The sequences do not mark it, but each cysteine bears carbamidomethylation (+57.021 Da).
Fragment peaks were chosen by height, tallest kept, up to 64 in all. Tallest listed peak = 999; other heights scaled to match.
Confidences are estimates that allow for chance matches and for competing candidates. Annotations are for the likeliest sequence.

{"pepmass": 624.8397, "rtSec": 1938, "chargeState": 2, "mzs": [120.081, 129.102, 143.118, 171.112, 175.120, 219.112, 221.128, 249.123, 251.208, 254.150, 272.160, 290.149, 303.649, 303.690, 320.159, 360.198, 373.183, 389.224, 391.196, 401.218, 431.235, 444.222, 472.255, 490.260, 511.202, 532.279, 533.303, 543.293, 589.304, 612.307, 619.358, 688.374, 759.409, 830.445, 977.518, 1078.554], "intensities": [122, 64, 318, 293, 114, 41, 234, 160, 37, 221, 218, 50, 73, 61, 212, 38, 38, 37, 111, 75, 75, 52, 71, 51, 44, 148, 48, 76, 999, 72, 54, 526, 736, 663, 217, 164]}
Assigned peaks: 120.081 [F immonium] | 143.118 [a2] | 171.112 [b2] | 175.120 [y1] | 219.112 [FA internal] | 221.128 [TF-CO internal] | 249.123 [TF internal] | 254.150 [b3-H2O] | 272.160 [b3] | 290.149 [FAA internal] | 320.159 [TFA internal] | 360.198 [y3] | 391.196 [TFAA internal] | 401.218 [b4-H2O] | 431.235 [y4] | 472.255 [b5-H2O] | 490.260 [b5] | 532.279 [y5] | 543.293 [b6-H2O] | 589.304 [y6] | 688.374 [y7] | 759.409 [y8] | 830.445 [y9] | 977.518 [y10] | 1078.554 [y11]
Suggested sequence: AVTFAAVGTAGQR
ID confidence: 99%
Next best: nothing close
Modifications: none
Theoretical neutral mass: 1247.6622 Da
Intensity explained: 91%
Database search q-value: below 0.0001
Precursor neutral mass: 1247.665 Da
Stretches of unproven order: A1-V2, G11-Q12

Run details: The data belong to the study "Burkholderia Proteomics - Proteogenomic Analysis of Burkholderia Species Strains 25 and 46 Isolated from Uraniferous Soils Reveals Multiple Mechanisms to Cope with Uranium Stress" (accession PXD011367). Source organism: Burkholderia sp. H5.7(2011). Conditions of this sample: strain: SRS-46; genome: SAMN08567954; material: cells; treatment: untreated (no uranium); dose: 0 µM uranium; time: 1 day; medium: 4 M medium with 0.04% yeast extract. Digestion of the proteins employed trypsin. Measured on Q Exactive.